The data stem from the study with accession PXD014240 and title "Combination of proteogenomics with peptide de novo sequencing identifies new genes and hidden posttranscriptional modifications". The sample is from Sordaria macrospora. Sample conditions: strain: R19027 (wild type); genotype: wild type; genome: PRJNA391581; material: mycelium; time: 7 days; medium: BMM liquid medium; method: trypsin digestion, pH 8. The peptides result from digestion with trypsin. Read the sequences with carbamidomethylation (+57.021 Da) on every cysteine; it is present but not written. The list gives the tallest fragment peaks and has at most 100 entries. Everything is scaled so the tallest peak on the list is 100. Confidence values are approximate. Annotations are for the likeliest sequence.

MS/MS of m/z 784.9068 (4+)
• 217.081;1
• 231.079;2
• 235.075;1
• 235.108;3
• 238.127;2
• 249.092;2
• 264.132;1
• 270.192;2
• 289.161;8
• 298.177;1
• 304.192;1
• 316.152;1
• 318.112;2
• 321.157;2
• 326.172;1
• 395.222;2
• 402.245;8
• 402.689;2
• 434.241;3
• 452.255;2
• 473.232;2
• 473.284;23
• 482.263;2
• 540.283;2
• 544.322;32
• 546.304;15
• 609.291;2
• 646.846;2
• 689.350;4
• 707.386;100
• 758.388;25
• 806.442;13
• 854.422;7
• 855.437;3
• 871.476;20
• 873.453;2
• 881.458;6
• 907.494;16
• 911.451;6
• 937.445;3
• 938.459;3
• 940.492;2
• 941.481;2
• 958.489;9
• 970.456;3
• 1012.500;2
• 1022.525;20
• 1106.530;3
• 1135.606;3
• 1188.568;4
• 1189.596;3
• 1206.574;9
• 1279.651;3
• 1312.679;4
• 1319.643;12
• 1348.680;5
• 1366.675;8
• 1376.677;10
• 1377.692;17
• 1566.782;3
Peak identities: y2 +NR at 289.161, y3 +L at 402.245, y4 +A at 473.284, y5 +A at 544.322, y6 +Y at 707.386, y7 +V at 806.442, y8 +T at 907.494, y9 +D at 1022.525, y10 +L at 1135.606, y12 +GS at 1279.651, y13 +S at 1366.675, y15 +SL at 1566.782, b2 +LR at 270.192, b4 +FE at 546.304, b6 +PD at 758.388, b7 +I at 871.476, b8 +S at 958.489, b10 +M[Oxidation]T at 1206.574, b11 +L at 1319.643, b12 +G at 1376.677, y7-NH3²⁺ at 395.222, y13-H2O at 1348.680, b8-H2O at 940.492, b8-NH3 at 941.481, b10-H2O at 1188.568, b12-CH4SO at 1312.679, b21-H2O²⁺ at 1106.530, internal-DT at 217.081, internal-SM[Oxidation] at 235.075, internal-YA at 235.108, internal-PSL at 298.177, internal-DIS at 316.152, internal-PDI at 326.172, internal-PPSLS at 482.263, b12 M+1 at 1377.692
Matches:
- LRFEPDISM[Oxidation]TLGPPSLSGSLDTVYAALNR: 99%
Matched intensity: 85%; Source protein: LAA1-like C-terminal TPR repeats domain-containing protein (SMACR_01948, A0A8S8ZKV3); Location: 1526-1554; Species: Sordaria macrospora; Neutral mass: 3135.598 Da; Order taken from the database: L1-R2, F3-E4, P5-D6, M9-T10, S15-L16, G18-S19, N28-R29